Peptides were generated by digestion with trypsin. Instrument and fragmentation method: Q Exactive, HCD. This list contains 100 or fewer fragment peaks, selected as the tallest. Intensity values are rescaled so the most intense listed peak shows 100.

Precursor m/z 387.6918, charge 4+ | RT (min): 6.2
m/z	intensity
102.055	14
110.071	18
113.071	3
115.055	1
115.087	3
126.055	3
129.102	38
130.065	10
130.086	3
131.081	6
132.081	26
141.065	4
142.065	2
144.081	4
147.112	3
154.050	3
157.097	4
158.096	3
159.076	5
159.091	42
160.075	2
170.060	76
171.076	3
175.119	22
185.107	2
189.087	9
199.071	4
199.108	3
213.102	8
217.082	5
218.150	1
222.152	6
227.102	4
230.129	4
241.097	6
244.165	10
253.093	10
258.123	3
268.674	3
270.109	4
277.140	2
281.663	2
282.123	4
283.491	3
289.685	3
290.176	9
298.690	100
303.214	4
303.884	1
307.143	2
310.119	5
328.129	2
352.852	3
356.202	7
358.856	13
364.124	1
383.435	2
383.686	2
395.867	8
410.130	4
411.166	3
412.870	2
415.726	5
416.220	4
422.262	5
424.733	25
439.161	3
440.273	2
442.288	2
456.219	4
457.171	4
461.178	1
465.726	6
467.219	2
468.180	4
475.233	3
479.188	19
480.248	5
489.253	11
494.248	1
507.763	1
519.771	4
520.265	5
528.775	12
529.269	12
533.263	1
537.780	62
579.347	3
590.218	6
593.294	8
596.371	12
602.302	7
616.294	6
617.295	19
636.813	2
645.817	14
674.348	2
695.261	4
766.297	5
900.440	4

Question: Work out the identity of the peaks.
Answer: y1 at 175.119; y2 at 303.214; y4 at 596.371; y4^2 at 298.690; y5^2 at 356.202; y6^2 at 424.733; y6^3 at 283.491; y7^2 at 489.253; y8^2 at 537.780; y8^3 at 358.856; y9^2 at 602.302; y10^2 at 645.817; b2 at 258.123; y3-17 at 442.288; y4-17 at 579.347; y4-17^2 at 290.176; y6-18^2 at 415.726; y6-17^2 at 416.220; y7-18^2 at 480.248; y8-18^2 at 528.775; y8-17^2 at 529.269; y9-18^2 at 593.294; y10-18^2 at 636.813; a2 at 230.129; prec-17^4 at 383.435; internal-AS-28 at 131.081; internal-AS-18 at 141.065; internal-AS at 159.076; internal-SE-28 at 189.087; internal-SE-18 at 199.071; internal-EP-28 at 199.108; internal-SE at 217.082; internal-EP at 227.102; internal-HD at 253.093; internal-HRK at 422.262; internal-PEHD at 479.188; imm(E) at 102.055; imm(H) at 110.071; imm(W) at 159.091; prec-17^4 iso1 at 383.686

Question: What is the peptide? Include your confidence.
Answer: WASEPEHDHRKR
Confidence in the match: 99%

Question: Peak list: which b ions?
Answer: b2.

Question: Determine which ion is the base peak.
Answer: At m/z 298.690: y4^2, corresponding to the last 4 residues (HRKR), charge 2+.

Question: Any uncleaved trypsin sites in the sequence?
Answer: 2 missed, following R10 and K11.

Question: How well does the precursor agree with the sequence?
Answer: The mass error is -0.5 ppm, as the calculated m/z is 387.6920.